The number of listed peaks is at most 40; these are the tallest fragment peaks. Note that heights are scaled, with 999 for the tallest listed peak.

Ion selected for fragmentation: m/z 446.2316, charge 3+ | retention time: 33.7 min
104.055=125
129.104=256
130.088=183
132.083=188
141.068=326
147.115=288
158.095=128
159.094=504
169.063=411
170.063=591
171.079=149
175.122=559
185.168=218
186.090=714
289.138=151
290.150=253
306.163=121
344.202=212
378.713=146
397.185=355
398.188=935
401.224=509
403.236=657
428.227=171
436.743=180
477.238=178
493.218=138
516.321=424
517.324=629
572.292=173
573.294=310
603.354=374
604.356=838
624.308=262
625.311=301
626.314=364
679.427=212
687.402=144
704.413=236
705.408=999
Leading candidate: MKQM(ox)DANEIIK
Estimated probability: 0.50
Other possibilities: M(ox)KQMDANEIIK, probability 0.10
Too few site-determining ions to place the modification firmly.
Observed mass: 1335.673 Da
Fragment assignments, taking the likeliest candidate: 186.090 [b3-NH3++] | 147.115 [y1+] | 344.202 [y6++] | 130.088 [y1-NH3+] | 687.402 [y6+] | 104.055 [imm M]

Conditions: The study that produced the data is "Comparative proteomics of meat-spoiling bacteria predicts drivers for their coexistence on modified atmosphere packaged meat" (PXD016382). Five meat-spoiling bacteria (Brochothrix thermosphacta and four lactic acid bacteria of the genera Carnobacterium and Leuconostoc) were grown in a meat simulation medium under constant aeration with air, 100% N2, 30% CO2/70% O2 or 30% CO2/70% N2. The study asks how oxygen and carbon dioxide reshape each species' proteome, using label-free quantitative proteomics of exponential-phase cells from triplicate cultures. Sample details: material: bacterial cells; medium: meat simulation medium; time: exponential growth phase. Protein digestion was performed with trypsin. Instrument = Q Exactive HF-X; fragmentation = HCD.